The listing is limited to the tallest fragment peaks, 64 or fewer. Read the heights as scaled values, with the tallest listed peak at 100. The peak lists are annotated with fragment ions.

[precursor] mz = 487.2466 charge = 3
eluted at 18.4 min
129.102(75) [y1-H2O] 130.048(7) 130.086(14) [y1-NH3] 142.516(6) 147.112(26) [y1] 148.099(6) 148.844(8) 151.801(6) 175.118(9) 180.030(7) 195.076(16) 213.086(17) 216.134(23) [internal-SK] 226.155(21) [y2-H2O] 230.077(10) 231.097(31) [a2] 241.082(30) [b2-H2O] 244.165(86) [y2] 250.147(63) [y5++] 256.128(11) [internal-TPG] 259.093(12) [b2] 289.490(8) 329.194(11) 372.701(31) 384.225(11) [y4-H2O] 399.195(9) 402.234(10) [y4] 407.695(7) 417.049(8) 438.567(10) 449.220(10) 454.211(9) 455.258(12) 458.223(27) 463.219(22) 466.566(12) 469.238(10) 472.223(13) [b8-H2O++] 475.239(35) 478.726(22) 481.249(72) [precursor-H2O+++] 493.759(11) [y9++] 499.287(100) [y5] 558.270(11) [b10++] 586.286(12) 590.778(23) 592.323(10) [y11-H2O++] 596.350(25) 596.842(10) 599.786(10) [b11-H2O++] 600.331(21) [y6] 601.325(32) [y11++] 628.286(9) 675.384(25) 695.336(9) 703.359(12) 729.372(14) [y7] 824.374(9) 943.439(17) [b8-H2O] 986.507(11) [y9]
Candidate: EESKKEETPGTPK
Reliability: 0.99
Calculated mass: 1458.7202 Da | Matched intensity: 61% | Backbone bonds with an ion: 9 of 12 | Protein: Translocation protein SEC62 (SEC62, Q99442) | Residues: 148-160 | Species: Homo sapiens | Observed mass: 1458.718 Da

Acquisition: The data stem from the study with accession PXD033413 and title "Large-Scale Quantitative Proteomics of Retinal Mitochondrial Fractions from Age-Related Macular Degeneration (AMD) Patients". The sample originates from Homo sapiens. Recorded for this sample: material: retinal pigment epithelium, organelle-enriched fraction; clinical group: no AMD (Minnesota Grading System stage 1). Proteins were subjected to digestion with trypsin. Source instrument: Orbitrap Fusion Lumos.